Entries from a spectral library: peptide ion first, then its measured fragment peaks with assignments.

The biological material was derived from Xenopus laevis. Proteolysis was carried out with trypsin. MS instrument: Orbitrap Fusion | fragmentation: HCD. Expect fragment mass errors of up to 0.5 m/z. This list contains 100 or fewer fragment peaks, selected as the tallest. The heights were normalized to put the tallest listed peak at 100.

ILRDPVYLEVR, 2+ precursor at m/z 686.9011
129.09	53
130.15	22
136.04	41 = imm. Y
171.10	30
175.08	44 = y1
199.08	44 = a2
200.18	15
201.05	37
227.08	35 = b2
257.16	17 = y2-NH3
274.13	100 = y2
275.07	20
314.13	14
340.14	16 = y5++
341.18	14
342.06	12
368.21	13
383.18	14 = b3
401.33	17
426.11	14
431.07	16
440.22	14
498.23	53 = b4
499.23	19
516.18	13 = y4
556.16	20
580.21	18
588.25	65
589.22	18
590.31	15
621.40	17
669.25	30
678.42	24
679.20	17
702.50	10
704.37	10
740.40	12
745.12	9
788.38	11
797.20	11
830.27	14
836.26	29
857.49	14 = b7
875.42	87 = y7
876.36	43 = y7 isotope
887.24	18
945.43	19
949.36	30
970.43	14 = b8
971.41	14
990.34	21 = y8
991.37	16 = y8 isotope
1007.48	7
1058.49	11
1071.51	12 = a9
1072.52	8
1078.38	13
1099.56	66 = b9
1100.48	57 = b9 isotope
1111.49	14
1112.51	16
1129.54	18 = y9-NH3
1175.49	21
1199.55	16
1216.63	9
1242.63	11 = y10-NH3
1243.67	5 = y10-NH3 isotope
1249.32	4
1269.41	4
1274.28	7
1300.50	3
1305.69	3
1311.57	2
1344.83	3
1345.52	2
1353.62	2
Confidence: high

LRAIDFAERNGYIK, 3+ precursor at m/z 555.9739
129.13	58 = y1-H2O
130.00	42
136.04	19 = imm. Y
143.14	22
147.07	36 = y1
175.08	20
226.10	14
244.14	9
258.07	11
270.14	12 = b2
278.07	10
286.19	17
312.14	7
335.70	9
344.91	7
375.95	6 = y6++
392.23	8
398.86	6
426.86	10
439.21	9
441.01	10
443.15	11
486.64	10
494.03	16
514.77	13
537.22	15 = b9++
569.27	35 = b5
570.30	15 = b5 isotope
622.29	46 = b11++
636.32	12
662.89	13
668.25	11
689.87	60 = y12-H2O++
699.25	10 = b6-NH3 or y12++
703.99	100 = b12++
704.79	15
738.68	10
746.35	37
747.21	22
760.14	14 = b13++
830.49	5
832.31	5
857.54	5
864.51	6
871.31	5
880.35	5
909.30	4
915.80	4
918.65	4
922.37	4
973.58	9
995.29	5
1017.33	2
1029.01	4
1035.23	2
1053.99	5
1061.46	3
1072.54	2 = b9
1109.34	6
1110.68	2
1131.41	2
1166.55	1
1197.47	2
1199.15	2
1200.43	2
1212.23	1
1226.54	3 = b11-NH3
1260.43	3
1272.55	2
1284.01	2
1301.44	1
1312.39	1
1342.75	2
1362.51	2
1389.41	2
1399.80	1
1406.32	1
1407.62	3
1431.37	1
1450.65	1
1467.69	2
1523.64	1
Confidence: high

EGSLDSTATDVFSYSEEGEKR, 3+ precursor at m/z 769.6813
129.15	44
136.11	48 = imm. Y
159.14	14
173.08	28
175.10	29 = y1
187.15	23 = b2
229.08	21
244.03	16
256.11	40 = b3-H2O
262.06	21
274.07	30 = b3
288.00	17
303.12	73 = y2
304.13	16
316.14	30
323.16	32
340.98	50
369.05	24 = b4-H2O
431.23	11
442.21	12
444.28	11 = y11+++
458.06	15
484.18	20 = b5-H2O
489.17	28 = y4 or b10++
542.97	19 = y9++
557.18	14
571.20	15 = b6-H2O
573.14	13
580.10	13
590.90	16
616.42	35 = y10++
618.04	19
666.19	17 = y11++
690.24	13 = b7
694.53	19
699.97	14
723.38	31 = y12++
726.24	31
773.84	31 = y13++
809.33	48 = y14++
834.25	53 = y7
835.18	21 = y7 isotope
850.93	31 = y15-H2O++
859.84	41 = y15++
894.58	17 = y16-H2O++
903.46	88 = y16++
930.40	21
952.00	24 = y17-H2O++
960.70	57 = y17++
961.39	46
997.42	41 = y8
1001.82	27
1002.83	25
1018.64	13
1084.42	83 = y9
1085.32	38 = y9 isotope
1086.42	15
1101.50	10
1110.49	8
1129.86	9
1147.55	9
1164.53	7
1197.36	9
1205.45	6 = b12-H2O
1215.57	5
1231.46	100 = y10
1232.38	60 = y10 isotope
1233.39	20
1275.17	6
1330.56	18 = y11
1331.58	12 = y11 isotope
1332.59	6
1350.66	5
1351.72	4
1396.33	8
1411.80	3
1421.35	3
1439.94	3
1445.45	23 = y12
1446.62	12 = y12 isotope
1447.56	3
1529.56	3 = y13-NH3
1542.64	3 = b15-H2O
1546.55	15 = y13
1547.49	16 = y13 isotope
1550.74	3
1598.79	3
1600.78	3
1602.65	2
1603.64	2
1617.58	7 = y14
1642.65	3
1648.19	3
1762.66	1
1769.37	2
1802.55	1
Confidence: high

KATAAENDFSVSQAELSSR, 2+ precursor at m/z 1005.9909
126.18	3
129.05	10
168.02	2
175.16	8 = y1
185.22	4
186.21	5
200.27	6 = b2
204.32	3
244.27	5
262.21	5 = y2
271.05	4
287.19	5
301.18	7 = b3
317.19	12
344.19	5 = a4
349.23	14 = y3
350.25	5 = y3 isotope
386.98	6
430.24	7
438.24	7
443.27	10 = b5
451.18	5
462.23	26 = y4
478.20	7
550.11	14
572.27	9 = b6
576.11	6
585.22	6
591.23	5 = y5
596.71	5
621.14	9
635.28	12
662.37	8 = y6
663.29	22 = y12++
664.32	16
686.37	7 = b7
721.25	6
774.39	7
776.38	12
785.25	7
790.29	9 = y7
798.34	7
801.28	25 = b8
802.39	16 = b8 isotope
856.39	6
877.34	36 = y8
878.40	13 = y8 isotope
894.51	5
976.50	19 = y9
979.44	100
980.55	39
987.49	19
997.27	41 = precursor-H2O++
997.96	22 = precursor-NH3++
1032.40	9
1063.45	26 = y10
1064.63	6 = y10 isotope
1070.50	4
1106.89	3
1128.81	2
1134.62	10 = b11
1135.46	6 = b11 isotope
1192.60	6 = y11-H2O
1197.23	5
1210.57	17 = y11
1211.49	14 = y11 isotope
1232.28	2
1240.05	6
1289.48	3
1292.37	2
1308.79	2
1325.69	17 = y12
1326.55	5 = y12 isotope
1353.94	3
1403.81	3
1422.54	5
1439.68	30 = y13
1440.55	12 = y13 isotope
1441.62	6
1483.46	2
1531.68	3 = b15-H2O
1532.66	4 = b15-NH3
1549.94	3
1551.72	6 = y14-NH3
1568.72	24 = y14
1569.69	7 = y14 isotope
1639.83	13 = y15
1640.89	6 = y15 isotope
1678.43	2
1700.72	2
1710.86	5 = y16
1711.77	2 = y16 isotope
1712.99	4
1742.80	2
1793.79	2 = y17-H2O
1811.77	2 = y17
1812.71	3 = y17 isotope
1866.17	2
1882.85	3 = y18
1893.85	3
Confidence: high

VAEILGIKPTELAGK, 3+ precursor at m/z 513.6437
128.99	100 = y1-H2O
143.12	49 = a2
147.00	26 = y1
171.04	33 = b2
173.04	24
185.16	41
201.01	27
204.20	29
213.09	28
215.24	20
272.16	27 = a3
275.16	19 = y3
300.17	23 = b3
312.07	20
355.26	18
366.41	17
369.06	18
390.44	18
440.61	49
444.43	49
450.39	79
472.19	26
489.98	27
496.01	33
507.29	26 = y10++
563.62	27 = y11++
564.27	21
600.38	16
602.57	18
618.04	25
620.52	26 = y12++
626.07	16
684.99	44 = y13++
715.30	60 = y7
716.32	24 = y7 isotope
720.45	49 = y14++
721.28	20
795.52	15
797.36	18
810.32	15
811.39	12
812.28	18
813.37	15
843.38	13 = y8
844.36	14
907.25	7
913.55	5
930.56	7
964.11	5
983.50	7
984.33	9
1013.48	26 = y10
1014.50	10 = y10 isotope
1022.46	5 = b10
1024.15	6
1052.44	5
1053.46	7
1102.62	3
1112.38	3
1126.72	10 = y11
1127.60	3 = y11 isotope
1128.50	4
1149.30	3
1209.35	2
1226.50	2
1230.52	3
1242.61	2
1255.46	3
1265.66	2
1315.57	2
Confidence: high

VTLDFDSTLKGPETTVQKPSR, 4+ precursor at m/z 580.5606
120.16	59 = imm. F
129.06	100
136.03	44
147.13	62
173.09	86 = a2
187.07	72
201.11	77 = b2
221.11	34
229.10	31
233.15	34
235.12	48
294.06	44
322.39	22
330.10	24
355.22	23
357.06	24
359.12	53 = y3
397.11	24
407.20	19
412.05	18
413.29	20
415.02	22
464.72	18
468.17	27
513.21	41
514.08	53
571.31	41
572.86	36
600.42	49 = y11++
603.33	63
615.33	44 = y5
628.30	45
631.17	72 = y17+++
669.62	59 = y18+++
707.21	57 = y19+++
708.20	27
721.46	28
727.11	36
755.28	33
757.40	41
815.02	46 = y15++
815.93	28
840.45	31
868.42	82
872.56	49 = y16++
873.43	33
904.55	47
905.41	21
946.25	51 = y17++
947.16	37
987.42	32
988.34	22
1003.57	49 = y18++
1004.57	25
1012.36	7
1015.47	58
1030.97	7
1033.46	12
1115.43	6
1129.18	6
1137.96	8
1142.59	8 = y10
1143.59	9
1199.49	38 = y11
1200.54	31 = y11 isotope
1201.59	12
1202.35	7
1226.83	5
1230.43	10
1274.67	4 = b12
1300.43	5
1304.48	3
1327.79	5 = y12
1329.57	4
1330.56	6
1362.63	4
1405.73	2
1406.51	4
1427.67	3
1429.81	3
1461.63	4
1473.68	2
1502.45	4
1508.06	1
1520.86	2
1536.24	2
1537.29	2
1596.86	2
1606.77	1
1621.78	2
1627.59	2
1760.52	2
Confidence: high